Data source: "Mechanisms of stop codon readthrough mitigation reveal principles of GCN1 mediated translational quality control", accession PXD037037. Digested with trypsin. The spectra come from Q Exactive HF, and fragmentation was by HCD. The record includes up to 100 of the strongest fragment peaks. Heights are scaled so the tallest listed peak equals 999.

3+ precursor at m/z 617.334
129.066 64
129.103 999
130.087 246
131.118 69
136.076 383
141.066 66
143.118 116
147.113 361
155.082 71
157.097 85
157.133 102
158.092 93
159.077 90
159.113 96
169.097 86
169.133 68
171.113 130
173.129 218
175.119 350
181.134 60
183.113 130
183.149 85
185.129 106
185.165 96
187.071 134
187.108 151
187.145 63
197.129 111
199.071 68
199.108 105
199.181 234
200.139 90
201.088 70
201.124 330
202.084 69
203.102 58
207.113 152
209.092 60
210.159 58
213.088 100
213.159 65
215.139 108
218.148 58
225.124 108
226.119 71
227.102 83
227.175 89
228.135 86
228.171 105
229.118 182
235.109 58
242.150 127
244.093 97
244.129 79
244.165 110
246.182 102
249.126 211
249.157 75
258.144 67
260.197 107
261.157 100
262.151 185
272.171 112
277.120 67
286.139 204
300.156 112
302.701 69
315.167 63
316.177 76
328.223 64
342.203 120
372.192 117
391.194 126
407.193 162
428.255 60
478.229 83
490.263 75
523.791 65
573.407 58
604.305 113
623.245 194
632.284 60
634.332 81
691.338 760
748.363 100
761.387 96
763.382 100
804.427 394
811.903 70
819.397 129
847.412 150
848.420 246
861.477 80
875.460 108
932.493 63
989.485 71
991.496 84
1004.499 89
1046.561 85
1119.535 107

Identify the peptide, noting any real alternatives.
KVPPPDLNNAISNVESR
How sure: very high, 99%

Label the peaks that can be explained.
{"175.119": "y1 +R", "262.151": "y2 +S", "391.194": "y3 +E", "490.263": "y4 +V", "604.305": "y5 +N", "691.338": "y6 +S", "804.427": "y7 +I", "875.460": "y8 +A", "763.382": "y14++", "811.903": "y15++ +P", "228.171": "b2 +KV", "861.477": "b8", "1046.561": "b10 +NA", "523.791": "b10++", "158.092": "y1-NH3", "210.159": "b2-H2O", "315.167": "internal ISN", "407.193": "internal PPPD"}